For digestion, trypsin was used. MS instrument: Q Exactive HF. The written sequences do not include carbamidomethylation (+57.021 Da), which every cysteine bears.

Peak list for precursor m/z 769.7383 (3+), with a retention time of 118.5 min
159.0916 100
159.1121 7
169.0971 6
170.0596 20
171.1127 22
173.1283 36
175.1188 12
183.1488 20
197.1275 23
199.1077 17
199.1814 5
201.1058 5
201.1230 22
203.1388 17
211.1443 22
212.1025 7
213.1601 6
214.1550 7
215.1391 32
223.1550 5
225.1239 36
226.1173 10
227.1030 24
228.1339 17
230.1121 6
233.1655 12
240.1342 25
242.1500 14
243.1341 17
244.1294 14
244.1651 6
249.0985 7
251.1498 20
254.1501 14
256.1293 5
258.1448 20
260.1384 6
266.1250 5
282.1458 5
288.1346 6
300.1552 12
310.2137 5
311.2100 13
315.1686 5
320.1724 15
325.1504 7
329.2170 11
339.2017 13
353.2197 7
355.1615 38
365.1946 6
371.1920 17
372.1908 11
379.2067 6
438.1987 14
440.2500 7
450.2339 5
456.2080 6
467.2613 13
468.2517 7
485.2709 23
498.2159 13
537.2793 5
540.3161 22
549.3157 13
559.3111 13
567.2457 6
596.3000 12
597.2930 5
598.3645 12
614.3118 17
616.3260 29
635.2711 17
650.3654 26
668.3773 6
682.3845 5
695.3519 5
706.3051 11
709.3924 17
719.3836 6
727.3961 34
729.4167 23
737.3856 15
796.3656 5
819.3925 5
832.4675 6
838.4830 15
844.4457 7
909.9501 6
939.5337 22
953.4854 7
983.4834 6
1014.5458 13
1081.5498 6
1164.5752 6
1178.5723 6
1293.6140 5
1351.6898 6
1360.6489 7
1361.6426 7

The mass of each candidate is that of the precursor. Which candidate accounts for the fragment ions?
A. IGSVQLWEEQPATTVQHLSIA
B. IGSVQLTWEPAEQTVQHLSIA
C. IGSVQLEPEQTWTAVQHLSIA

IGSVQLEPEQTWTAVQHLSIA, labeled C.

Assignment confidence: 99%
Marked peaks:
y2 +IA: 203.1388
y5 +HLS: 540.3161
y6 +Q: 668.3773
y8 +AV: 838.4830
y9 +T: 939.5337
b2 +IG: 171.1127
b3 +S: 258.1448
b5 +VQ: 485.2709
b6 +L: 598.3645
b7 +E: 727.3961
b9 +PE: 953.4854
b10 +Q: 1081.5498
y6-H2O: 650.3654
b3-H2O: 240.1342
b4-H2O: 339.2017
b5-H2O: 467.2613
b5-NH3: 468.2517
b7-H2O: 709.3924
b11-H2O: 1164.5752
int GSV-H2O: 226.1173
int GSV: 244.1294
int SVQ: 315.1686
int PEQ: 355.1615
int VQH: 365.1946
int QLE: 371.1920
int QHL: 379.2067
int PEQT: 456.2080
immonium W: 159.0916